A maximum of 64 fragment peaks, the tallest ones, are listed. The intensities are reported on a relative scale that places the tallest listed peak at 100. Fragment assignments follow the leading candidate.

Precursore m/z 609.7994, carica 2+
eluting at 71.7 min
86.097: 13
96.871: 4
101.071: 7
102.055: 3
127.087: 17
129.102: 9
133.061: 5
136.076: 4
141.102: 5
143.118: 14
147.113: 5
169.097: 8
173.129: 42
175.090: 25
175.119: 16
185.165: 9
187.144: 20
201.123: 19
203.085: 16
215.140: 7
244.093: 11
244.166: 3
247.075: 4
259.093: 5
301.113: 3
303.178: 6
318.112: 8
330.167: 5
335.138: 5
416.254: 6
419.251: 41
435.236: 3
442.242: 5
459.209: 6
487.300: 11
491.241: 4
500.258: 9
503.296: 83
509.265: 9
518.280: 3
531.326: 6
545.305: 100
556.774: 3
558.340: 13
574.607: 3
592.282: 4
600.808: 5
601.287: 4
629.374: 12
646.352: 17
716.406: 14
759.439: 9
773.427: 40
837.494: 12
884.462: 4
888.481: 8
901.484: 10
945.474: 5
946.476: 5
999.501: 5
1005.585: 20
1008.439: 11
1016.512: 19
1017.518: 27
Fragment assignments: 175.119 y1, 303.178 y2, 487.300 y4, 558.340 y5, 629.374 y6, 716.406 y7, 773.427 y8, 901.484 y9, 1016.512 y10, 203.085 b2, 318.112 b3, 884.462 y9-NH3, 442.242 y9-H2O²⁺, 175.090 a2, 601.287 precursor-NH3²⁺, 301.113 internal-DQG, 86.097 immonium L/I, 101.071 immonium Q
What it could be:
1) AMDQGSAAALQR | 99%
Mods: none
Calculated monoisotopic mass: 1217.5823 Da
Error: +1.6 ppm
Share of listed intensity explained: 27%
Precursor neutral mass: 1217.584 Da
Stretches of unproven order: A1-M2, A9-L10

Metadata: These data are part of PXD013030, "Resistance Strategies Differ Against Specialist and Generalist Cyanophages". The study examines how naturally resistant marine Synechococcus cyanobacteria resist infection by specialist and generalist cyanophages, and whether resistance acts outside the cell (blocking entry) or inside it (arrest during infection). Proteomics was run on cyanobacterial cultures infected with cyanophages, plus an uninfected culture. Experimental condition: organism: Synechococcus; treatment: cyanophage infection. Enzyme: trypsin. Peptides were fragmented with HCD and the spectra were recorded on Q Exactive.